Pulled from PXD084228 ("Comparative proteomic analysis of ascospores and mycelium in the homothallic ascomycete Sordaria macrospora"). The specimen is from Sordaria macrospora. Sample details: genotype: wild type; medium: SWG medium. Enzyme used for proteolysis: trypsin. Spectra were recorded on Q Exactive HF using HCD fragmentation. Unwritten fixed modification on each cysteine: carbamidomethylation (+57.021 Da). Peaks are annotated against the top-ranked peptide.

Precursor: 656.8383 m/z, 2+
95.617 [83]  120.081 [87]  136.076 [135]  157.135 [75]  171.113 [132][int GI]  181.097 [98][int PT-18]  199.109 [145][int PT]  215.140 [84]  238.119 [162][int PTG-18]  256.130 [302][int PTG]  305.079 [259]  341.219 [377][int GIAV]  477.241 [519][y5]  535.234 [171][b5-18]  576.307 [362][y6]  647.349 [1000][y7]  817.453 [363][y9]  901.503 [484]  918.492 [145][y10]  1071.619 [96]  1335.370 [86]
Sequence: (pyro)-QWPTGIAVSASGR [probable, 90%]
Chemical formula: C58H89N17O18 | Calculated monoisotopic mass: 1311.6571 Da | Mass error: +3.7 ppm | Explained intensity: 73% | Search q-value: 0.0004 | Precursor neutral mass: 1311.662 Da